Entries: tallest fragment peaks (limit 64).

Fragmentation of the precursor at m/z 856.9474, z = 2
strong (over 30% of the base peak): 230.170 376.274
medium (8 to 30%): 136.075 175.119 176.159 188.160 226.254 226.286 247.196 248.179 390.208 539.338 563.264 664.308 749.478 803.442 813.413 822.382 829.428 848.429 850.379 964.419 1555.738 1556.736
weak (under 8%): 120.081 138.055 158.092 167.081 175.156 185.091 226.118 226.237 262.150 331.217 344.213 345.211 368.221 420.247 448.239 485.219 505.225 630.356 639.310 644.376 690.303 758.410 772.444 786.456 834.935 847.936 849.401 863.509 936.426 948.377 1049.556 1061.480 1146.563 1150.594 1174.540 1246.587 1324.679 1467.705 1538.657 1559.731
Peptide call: (+229.16)-W(+31.99)DTGENPIYK(+229.16)
Probability correct: 90%
Modifications: a TMT 6/10/11-plex tag on the N-terminus, dioxidation on W1 and a TMT 6/10/11-plex tag on K10 | Chemical formula: C72[13C]8H119N15[15N]2O24 | Precursor error: -1.2 ppm | Bonds covered: 8 of 9 | Organism: Homo sapiens
Assigned peaks: immonium Y 136.08; intact tag 230.17; y1 376.27; a1 420.25; b1 448.24; y2 539.34; b2 563.26; b3 664.31; y4 749.48; a5 822.38; precursor-H2O^2 847.94; precursor-NH3^2 848.43; b5 850.38; y5 863.51; a6 936.43; b6 964.42; b7 1061.48; a8 1146.56; b8 1174.54

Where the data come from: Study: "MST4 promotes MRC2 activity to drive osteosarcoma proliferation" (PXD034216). The analysed material came from Homo sapiens. Experimental condition: strain: SaOS-2; material: osteosarcoma cells; tmt mix: MST4 overexpression and empty vector control, three replicates each. Protease: trypsin. Mass spectrometer: Orbitrap Fusion. Fragmentation method: HCD.